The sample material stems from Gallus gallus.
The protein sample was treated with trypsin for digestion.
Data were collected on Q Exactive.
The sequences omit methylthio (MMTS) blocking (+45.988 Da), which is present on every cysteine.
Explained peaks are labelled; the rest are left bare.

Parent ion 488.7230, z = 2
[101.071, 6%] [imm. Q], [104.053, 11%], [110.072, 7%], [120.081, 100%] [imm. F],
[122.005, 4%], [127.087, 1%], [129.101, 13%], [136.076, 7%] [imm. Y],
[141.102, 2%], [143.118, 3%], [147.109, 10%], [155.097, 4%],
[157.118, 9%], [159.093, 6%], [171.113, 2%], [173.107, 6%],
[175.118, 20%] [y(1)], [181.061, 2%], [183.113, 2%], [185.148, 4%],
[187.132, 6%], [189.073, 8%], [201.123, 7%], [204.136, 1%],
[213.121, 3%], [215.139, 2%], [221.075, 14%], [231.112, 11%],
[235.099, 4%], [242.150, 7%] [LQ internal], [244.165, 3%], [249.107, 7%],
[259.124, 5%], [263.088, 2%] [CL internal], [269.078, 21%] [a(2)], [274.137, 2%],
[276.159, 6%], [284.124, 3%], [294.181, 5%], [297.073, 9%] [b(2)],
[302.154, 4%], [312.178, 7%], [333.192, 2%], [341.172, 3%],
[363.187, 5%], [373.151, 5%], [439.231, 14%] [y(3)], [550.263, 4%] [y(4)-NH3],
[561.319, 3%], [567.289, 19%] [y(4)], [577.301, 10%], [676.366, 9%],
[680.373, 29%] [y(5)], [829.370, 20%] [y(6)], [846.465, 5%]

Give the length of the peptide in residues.
Peptide length = 7 residues.

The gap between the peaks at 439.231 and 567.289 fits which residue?
The gap amounts to 128.058; the matching residue is glutamine (Q) at residue mass 128.059.

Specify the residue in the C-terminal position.
R = arginine.

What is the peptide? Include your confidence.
{"FCLQYTR": 0.99}

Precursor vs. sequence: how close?
The m/z calculates to 488.7226, so the error is +0.8 ppm.

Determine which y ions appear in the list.
y1, y3, y4, y5 and y6.

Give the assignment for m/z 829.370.
Assignment for m/z 829.370: y(6), i.e. the last 6 residues (CLQYTR), charge 1+.